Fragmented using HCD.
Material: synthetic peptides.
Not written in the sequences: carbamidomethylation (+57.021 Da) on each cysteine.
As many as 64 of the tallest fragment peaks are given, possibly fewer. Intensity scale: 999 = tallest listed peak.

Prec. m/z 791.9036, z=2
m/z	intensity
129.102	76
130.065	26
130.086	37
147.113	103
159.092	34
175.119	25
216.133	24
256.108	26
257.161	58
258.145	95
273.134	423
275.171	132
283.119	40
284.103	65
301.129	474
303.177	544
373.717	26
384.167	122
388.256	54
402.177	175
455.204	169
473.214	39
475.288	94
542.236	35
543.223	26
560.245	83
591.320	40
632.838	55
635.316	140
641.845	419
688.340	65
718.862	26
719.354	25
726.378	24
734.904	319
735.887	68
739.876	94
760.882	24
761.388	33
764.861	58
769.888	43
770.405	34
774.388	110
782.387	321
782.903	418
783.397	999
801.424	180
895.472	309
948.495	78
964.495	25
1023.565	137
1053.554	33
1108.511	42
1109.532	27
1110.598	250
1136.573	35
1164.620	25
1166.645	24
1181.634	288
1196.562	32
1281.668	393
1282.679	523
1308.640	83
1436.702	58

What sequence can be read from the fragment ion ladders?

The precursor appears at m/z 791.9036 with charge 2+; its neutral mass is 1581.793 Da.

y series, C-terminal end first, starting from the mass of water plus a proton (19.018):
y1 147.113: +128.095 = K
y2 275.171: +128.058 = Q
y3 388.256: +113.085 = L/I
y4 475.288: +87.032 = S
y5 635.316: +160.028 = C(+57.02)
y6 782.387: +147.071 = F
y7 895.472: +113.085 = L/I
y8 1023.565: +128.093 = K
y9 1110.598: +87.033 = S
y10 1181.634: +71.036 = A
y11 1282.679: +101.045 = T
Last y ion to whole peptide (MH+): 300.12 = a gap that could be H + Y, or N + W

The b series goes from the N-terminus, and its starting value is a proton (1.007):
b2 301.129: +300.122 = a gap that could be H + Y, or N + W
b3 402.177: +101.048 = T
b4 473.214: +71.037 = A
b5 560.245: +87.031 = S
b6 688.340: +128.095 = K
b7 801.424: +113.084 = L/I
b8 948.495: +147.071 = F
b? 1308.640: +360.145 = an open gap
b? 1436.702: +128.062 = Q
Whole peptide (MH+, less water) minus the last b ion: 128.09 = K

That gives [300.122 Da]TASKLFCSLQK; these steps do not settle the rest. Read L as L or I.

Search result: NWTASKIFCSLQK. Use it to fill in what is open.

300.122: NW, 300.122 by calculation
The peptide's calculated mass is 1581.797 Da.

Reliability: 99%
Ion assignments: 129.102 -> y1-H2O | 130.086 -> y1-NH3 | 147.113 -> y1 | 159.092 -> imm W | 216.133 -> int(SK) | 257.161 -> y2-H2O | 258.145 -> y2-NH3 | 273.134 -> a2 | 275.171 -> y2 | 283.119 -> b2-H2O | 284.103 -> b2-NH3 | 301.129 -> b2 | 384.167 -> b3-H2O | 388.256 -> y3 | 402.177 -> b3 | 455.204 -> b4-H2O | 473.214 -> b4 | 475.288 -> y4 | 542.236 -> b5-H2O | 543.223 -> b5-NH3 | 560.245 -> b5 | 591.320 -> y10^2 | 632.838 -> y11-H2O^2 | 635.316 -> y5 | 641.845 -> y11^2 | 688.340 -> b6 | 726.378 -> y12-NH3^2 | 782.387 -> y6 | 782.903 -> prec-H2O^2 | 783.397 -> prec-NH3^2 | 801.424 -> b7 | 895.472 -> y7 | 948.495 -> b8 | 1023.565 -> y8 | 1110.598 -> y9 | 1181.634 -> y10 | 1282.679 -> y11 | 1308.640 -> b11 | 1436.702 -> b12